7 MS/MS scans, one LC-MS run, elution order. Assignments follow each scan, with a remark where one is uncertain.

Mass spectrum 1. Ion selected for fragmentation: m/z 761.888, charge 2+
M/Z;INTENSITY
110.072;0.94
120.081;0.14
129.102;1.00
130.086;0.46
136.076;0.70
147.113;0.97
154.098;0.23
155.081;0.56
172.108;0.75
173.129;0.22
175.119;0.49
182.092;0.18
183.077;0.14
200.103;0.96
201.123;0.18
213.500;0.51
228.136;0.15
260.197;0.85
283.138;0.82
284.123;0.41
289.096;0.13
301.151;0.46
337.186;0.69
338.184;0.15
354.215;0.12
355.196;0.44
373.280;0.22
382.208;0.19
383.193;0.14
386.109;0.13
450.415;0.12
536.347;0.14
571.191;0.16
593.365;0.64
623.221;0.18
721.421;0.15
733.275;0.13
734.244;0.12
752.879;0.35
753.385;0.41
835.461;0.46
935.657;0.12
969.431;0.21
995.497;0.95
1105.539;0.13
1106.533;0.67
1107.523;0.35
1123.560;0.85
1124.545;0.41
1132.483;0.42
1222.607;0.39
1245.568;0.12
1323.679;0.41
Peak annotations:
y1-H2O: 129.10
y1: 147.11
b2: 200.10
y8: 995.50
y2: 260.20
y9: 1123.56
b3-H2O: 283.14
a2: 172.11
Imm-Y: 136.08
y9-NH3: 1106.53
y5: 593.37
y1-NH3: 130.09
b3: 301.15
y7: 835.46
b10-H2O: 1132.48
b3-NH3: 284.12
y11: 1323.68
p-H2O²⁺ isotope: 753.39
p-H2O²⁺: 752.88
int(TV-CO): 173.13
y3: 373.28
b9-H2O: 969.43
b4-H2O: 382.21
int(TV): 201.12
b2-H2O: 182.09
y6: 721.42
int(VQ): 228.14
y4: 536.35
b4-NH3: 383.19
b2-NH3: 183.08
int(QC[+57.0215]): 289.10
b11-H2O: 1245.57
Suggested sequence: QATVQC[+57.0215]NQGYLLK [moderate]
Neutral mass: 1521.761 Da

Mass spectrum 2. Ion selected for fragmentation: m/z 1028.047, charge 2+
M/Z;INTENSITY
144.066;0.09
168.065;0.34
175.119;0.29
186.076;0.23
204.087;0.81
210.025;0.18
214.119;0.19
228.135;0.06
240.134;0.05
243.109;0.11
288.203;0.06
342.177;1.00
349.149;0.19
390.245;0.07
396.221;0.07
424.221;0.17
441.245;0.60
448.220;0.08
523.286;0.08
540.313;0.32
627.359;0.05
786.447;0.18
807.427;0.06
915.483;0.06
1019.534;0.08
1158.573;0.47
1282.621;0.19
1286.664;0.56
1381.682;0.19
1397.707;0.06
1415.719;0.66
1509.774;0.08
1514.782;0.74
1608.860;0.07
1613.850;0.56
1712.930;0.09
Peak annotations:
b3: 342.18
y13: 1514.78
y12: 1415.72
b4: 441.25
y14: 1613.85
y11: 1286.66
y10: 1158.57
b5: 540.31
y1: 175.12
b2: 214.12
y7: 786.45
b4-NH3: 424.22
int(NQ): 243.11
y15: 1712.93
b5-NH3: 523.29
y12-H2O: 1397.71
y14²⁺: 807.43
y8: 915.48
y2: 288.20
int(QV): 228.14
Suggested sequence: VNQVVVEKENEANAELIR isolated at M+1 [weak]; else VNQVVVEKENEANAELLR isolated at M+1 [weak]
The sequence fits with Ile and with Leu.
Neutral mass: 2054.079 Da (M+1 peak)

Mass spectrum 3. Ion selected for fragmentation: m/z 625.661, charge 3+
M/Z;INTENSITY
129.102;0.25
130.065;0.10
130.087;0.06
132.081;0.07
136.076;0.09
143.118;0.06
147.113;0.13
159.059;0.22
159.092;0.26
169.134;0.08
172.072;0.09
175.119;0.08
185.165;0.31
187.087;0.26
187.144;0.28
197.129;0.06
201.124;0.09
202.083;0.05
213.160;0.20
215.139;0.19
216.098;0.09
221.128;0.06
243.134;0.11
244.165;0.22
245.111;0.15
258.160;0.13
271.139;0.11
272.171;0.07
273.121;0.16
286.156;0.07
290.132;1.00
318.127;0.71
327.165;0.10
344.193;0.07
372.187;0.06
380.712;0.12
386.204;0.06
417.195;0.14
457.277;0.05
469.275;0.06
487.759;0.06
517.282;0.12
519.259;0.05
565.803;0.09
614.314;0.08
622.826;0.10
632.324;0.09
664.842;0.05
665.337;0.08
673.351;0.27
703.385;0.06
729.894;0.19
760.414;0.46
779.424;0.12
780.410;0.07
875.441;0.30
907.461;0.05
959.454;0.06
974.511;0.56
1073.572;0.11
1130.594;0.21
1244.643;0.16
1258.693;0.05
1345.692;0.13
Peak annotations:
a2: 290.13
b2: 318.13
y8: 974.51
y6: 760.41
int(VL-CO): 185.17
y7: 875.44
int(LT-CO): 187.14
y12²⁺: 673.35
Imm-W: 159.09
y1-H2O: 129.10
y10: 1130.59
int(VL): 213.16
int(LT): 215.14
y13²⁺: 729.89
y11: 1244.64
int(TNG): 273.12
b3: 417.20
int(WV-CO): 258.16
y12: 1345.69
y1: 147.11
y14²⁺: 779.42
y4: 517.28
y6²⁺: 380.71
y9: 1073.57
int(NGV): 271.14
y11²⁺: 622.83
int(TN): 216.10
y10²⁺: 565.80
int(NG): 172.07
y12-NH3²⁺ isotope: 665.34
y11-NH3²⁺: 614.31
int(WV): 286.16
int(LT-H2O): 197.13
int(LTNG): 386.20
int(TNGV): 372.19
y8²⁺: 487.76
y1-NH3: 130.09
y12-NH3²⁺: 664.84
Suggested sequence: MWVLTNGVVDSRPC[+71.0371]VK [moderate]
Neutral mass: 1873.961 Da

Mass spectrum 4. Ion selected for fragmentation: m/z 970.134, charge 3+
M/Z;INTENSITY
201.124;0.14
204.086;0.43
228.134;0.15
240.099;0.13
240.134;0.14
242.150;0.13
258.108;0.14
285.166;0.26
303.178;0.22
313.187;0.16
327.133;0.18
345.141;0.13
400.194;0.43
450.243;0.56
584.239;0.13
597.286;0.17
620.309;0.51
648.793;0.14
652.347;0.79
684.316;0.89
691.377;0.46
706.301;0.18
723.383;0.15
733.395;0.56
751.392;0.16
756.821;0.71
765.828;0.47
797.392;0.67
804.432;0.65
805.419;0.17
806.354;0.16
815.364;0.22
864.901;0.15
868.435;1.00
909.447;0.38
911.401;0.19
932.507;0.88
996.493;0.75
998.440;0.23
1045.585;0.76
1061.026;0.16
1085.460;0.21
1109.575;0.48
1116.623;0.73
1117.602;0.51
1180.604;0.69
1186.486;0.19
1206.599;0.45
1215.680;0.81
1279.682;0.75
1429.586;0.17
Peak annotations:
y8: 868.44
y6: 684.32
y12-CH4SO: 1215.68
y10-CH4SO: 1045.59
y12: 1279.68
y9: 996.49
y11-CH4SO: 1116.62
b14-H2O²⁺: 756.82
y11: 1180.60
y7: 797.39
y8-CH4SO: 804.43
y4: 450.24
y7-CH4SO: 733.40
y10: 1109.58
b14²⁺: 765.83
b3: 400.19
b2: 285.17
b9: 998.44
b15²⁺: 815.36
y3: 303.18
b10: 1085.46
b8: 911.40
int(TQD-H2O): 327.13
b13-H2O²⁺: 706.30
y5: 597.29
b13: 1429.59
int(ALQ): 313.19
b15-H2O²⁺: 806.35
b16²⁺: 864.90
int(TV): 201.12
b12-H2O²⁺: 648.79
int(LQ): 242.15
int(TQD): 345.14
Suggested sequence: QRN[+0.9840]SYGGFSSTQDTVVALQALSM[+15.9949]FGAR [moderate]; else Q[+0.9840]RNSYGGFSSTQDTVVALQALSM[+15.9949]FGAR [very weak]
Positional isomers that this scan does not fully resolve.
Species: Dreissena polymorpha
Neutral mass: 2907.380 Da

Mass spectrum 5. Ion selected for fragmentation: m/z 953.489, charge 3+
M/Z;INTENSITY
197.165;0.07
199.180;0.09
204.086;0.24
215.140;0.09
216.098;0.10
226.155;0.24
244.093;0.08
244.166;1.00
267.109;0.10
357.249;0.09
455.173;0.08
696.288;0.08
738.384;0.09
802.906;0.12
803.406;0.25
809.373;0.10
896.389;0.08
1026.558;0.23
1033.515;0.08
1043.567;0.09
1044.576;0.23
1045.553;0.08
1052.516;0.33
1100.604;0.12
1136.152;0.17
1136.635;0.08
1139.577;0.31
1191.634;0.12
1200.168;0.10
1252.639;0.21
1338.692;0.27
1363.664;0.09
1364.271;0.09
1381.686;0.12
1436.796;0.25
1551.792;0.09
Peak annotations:
y2: 244.17
y9: 1052.52
b11: 1338.69
b13²⁺ isotope: 803.41
y2-H2O: 226.16
b9: 1044.58
b9-H2O: 1026.56
y11: 1252.64
b10: 1191.63
y12: 1381.69
b13²⁺: 802.91
int(HE): 267.11
b12²⁺: 738.38
y3: 357.25
y12-H2O: 1363.66
int(C[+57.0215]FF): 455.17
Suggested sequence: KIGVEQELFFFHELSPGSC[+57.0215]FFLPK isolated at M+2 [strong]
Species: Dreissena polymorpha
Neutral mass: 2857.445 Da (M+2 peak)
Order not fixed by the main ion series: K1-F9, L14-S15, P16-F21, P23-K24

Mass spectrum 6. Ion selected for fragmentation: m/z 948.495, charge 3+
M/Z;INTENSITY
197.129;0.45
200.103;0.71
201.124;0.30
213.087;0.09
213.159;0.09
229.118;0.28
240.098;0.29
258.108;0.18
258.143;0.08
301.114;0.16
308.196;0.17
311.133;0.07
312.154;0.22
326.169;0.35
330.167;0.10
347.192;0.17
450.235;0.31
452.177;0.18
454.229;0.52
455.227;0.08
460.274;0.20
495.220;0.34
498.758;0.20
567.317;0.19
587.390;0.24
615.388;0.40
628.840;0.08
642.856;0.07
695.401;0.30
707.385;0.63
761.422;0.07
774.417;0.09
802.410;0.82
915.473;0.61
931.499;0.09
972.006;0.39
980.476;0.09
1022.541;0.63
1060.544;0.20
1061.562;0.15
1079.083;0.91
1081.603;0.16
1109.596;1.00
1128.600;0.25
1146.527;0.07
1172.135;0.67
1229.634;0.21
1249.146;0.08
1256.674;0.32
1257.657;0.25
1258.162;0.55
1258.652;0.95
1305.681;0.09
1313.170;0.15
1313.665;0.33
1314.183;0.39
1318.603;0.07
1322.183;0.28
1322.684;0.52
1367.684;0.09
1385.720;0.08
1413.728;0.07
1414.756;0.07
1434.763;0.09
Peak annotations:
y19²⁺: 1079.08
b2: 200.10
y21²⁺: 1172.14
y12²⁺: 707.39
y18²⁺: 1022.54
y16²⁺: 915.47
y23²⁺: 1258.16
y24²⁺ isotope: 1322.68
y17²⁺: 972.01
y24-NH3²⁺: 1313.67
y6-NH3: 695.40
y24²⁺: 1322.18
y20²⁺: 1128.60
y22²⁺: 1229.63
int(QGD): 301.11
y24-H2O²⁺: 1313.17
y23-H2O²⁺: 1249.15
y11²⁺: 642.86
b3-NH3: 311.13
Suggested sequence: AQQGDSVLTIGMIDEMISQIPQGVRR isolated at M+1 [strong]
Species: Dreissena polymorpha
Neutral mass: 2842.463 Da (M+1 peak)
Order not fixed by the main ion series: A1-Q2, G11-D14, M16-R26

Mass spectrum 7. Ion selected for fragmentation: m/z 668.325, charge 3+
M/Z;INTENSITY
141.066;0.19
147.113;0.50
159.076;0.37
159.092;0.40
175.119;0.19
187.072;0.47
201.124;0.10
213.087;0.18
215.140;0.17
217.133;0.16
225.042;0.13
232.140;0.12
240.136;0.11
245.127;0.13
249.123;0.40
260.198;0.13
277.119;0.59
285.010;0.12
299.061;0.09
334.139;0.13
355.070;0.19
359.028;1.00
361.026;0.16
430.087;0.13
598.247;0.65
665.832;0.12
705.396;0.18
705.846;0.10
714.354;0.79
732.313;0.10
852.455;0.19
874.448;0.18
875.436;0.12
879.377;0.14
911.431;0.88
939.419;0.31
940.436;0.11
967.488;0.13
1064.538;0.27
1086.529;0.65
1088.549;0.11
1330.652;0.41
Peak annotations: nothing assigned
Suggested sequence: unidentified
Neutral mass: 2001.953 Da

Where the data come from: Species: Dreissena polymorpha. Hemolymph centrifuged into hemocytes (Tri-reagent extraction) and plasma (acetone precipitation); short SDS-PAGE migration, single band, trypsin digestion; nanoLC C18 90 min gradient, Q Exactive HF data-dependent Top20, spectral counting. Proteolytic enzyme: trypsin. Instrument: Q Exactive HF.